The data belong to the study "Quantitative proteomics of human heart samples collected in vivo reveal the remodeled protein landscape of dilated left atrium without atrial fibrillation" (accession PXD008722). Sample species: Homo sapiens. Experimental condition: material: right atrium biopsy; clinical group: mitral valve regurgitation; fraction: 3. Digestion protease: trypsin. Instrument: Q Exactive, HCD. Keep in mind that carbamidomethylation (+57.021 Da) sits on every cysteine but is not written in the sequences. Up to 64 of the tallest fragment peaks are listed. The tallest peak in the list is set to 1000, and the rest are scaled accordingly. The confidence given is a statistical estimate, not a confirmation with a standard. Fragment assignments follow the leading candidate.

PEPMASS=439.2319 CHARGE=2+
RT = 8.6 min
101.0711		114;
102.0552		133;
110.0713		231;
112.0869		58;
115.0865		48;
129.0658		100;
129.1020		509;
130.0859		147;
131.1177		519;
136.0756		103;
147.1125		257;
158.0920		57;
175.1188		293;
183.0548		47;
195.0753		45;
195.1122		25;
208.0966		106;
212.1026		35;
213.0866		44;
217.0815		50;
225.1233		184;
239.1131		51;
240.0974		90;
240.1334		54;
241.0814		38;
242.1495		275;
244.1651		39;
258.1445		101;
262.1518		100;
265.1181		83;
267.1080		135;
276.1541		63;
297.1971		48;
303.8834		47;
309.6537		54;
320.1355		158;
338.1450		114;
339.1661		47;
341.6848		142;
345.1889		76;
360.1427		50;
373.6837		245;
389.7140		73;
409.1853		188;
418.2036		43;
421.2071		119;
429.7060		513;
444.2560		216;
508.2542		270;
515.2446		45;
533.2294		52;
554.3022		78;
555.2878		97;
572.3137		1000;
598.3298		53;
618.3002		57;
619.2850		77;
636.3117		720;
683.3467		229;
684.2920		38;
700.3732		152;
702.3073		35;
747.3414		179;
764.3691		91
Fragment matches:
572.3137	y5-64
636.3117	y5
175.1188	y1
242.1495	b2
508.2542	y4
373.6837	y6-18^2
444.2560	y4-64
409.1853	y3
225.1233	b2-17
747.3414	y6-17
700.3732	y6-64
101.0711	immonium Q
262.1518	y2
764.3691	y6
619.2850	y5-17
345.1889	y3-64
112.0869	immonium R-17
618.3002	y5-18
158.0920	y1-17
309.6537	y5-18^2
Ranked matches:
* LQQVM[Oxidation]SR | 99%
Mods: oxidation on M5
Calculated mass: 876.4487 Da
Error: +0.6 ppm
Intensity explained: 47%
Backbone bonds with an ion: 6 of 6
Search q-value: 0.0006
From protein: Spectrin beta chain, erythrocytic (SPTB, P11277)
Species: Homo sapiens
Stretches of unproven order: none